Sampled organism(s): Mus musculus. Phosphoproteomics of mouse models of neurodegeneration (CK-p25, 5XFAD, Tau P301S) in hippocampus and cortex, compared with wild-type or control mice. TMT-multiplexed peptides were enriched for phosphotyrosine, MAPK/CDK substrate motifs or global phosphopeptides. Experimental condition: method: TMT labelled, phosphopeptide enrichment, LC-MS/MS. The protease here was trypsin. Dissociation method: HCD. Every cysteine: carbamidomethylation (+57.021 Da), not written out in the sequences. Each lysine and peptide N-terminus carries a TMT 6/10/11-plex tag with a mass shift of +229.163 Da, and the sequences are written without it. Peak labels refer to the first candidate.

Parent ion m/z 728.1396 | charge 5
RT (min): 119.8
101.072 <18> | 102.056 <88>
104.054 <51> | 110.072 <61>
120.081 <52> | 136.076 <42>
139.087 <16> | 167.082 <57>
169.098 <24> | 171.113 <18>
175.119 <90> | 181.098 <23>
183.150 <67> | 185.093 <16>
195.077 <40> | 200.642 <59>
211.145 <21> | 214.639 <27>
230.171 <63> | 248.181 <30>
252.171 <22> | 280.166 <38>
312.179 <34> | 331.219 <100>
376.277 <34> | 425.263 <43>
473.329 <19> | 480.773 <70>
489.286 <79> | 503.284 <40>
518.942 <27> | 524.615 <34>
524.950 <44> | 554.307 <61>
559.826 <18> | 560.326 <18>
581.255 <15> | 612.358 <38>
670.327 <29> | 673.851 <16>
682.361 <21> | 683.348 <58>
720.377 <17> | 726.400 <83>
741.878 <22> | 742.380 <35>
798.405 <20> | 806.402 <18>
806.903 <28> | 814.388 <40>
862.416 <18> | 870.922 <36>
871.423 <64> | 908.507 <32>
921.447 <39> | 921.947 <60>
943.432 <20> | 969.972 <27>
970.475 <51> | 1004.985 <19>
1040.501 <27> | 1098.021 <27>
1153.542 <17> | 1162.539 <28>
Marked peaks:
175.119 → y1
312.179 → y2
425.263 → y3
554.307 → y4
683.348 → y5
814.388 → y6
943.432 → y7
741.878 → y12^2+
806.402 → y13^2+
870.922 → y14^2+
921.447 → y15^2+
969.972 → y16^2+
331.219 → b1
612.358 → b4
726.400 → b5
862.416 → y14-NH3^2+
908.507 → b7-H3PO4
101.072 → Q immonium
102.056 → E immonium
104.054 → M immonium
110.072 → H immonium
230.171 → tag ion
742.380 → y12^2+ isotope
806.903 → y13^2+ isotope
871.423 → y14^2+ isotope
921.947 → y15^2+ isotope
970.475 → y16^2+ isotope
Top candidate: TPPSNLS[+79.9663]PIEDAS[+79.9663]PTEELRQAAEMEELHR
Est. probability: 0.98
Next best: none found
Formula: C144[13C]4H241N40[15N]O59P2S; Calculated monoisotopic mass: 3635.6419 Da; Intensity explained: 52%; Bond coverage: 15 of 28; Order not shown by the fragments: P2-S4, L6-S13, L18-A22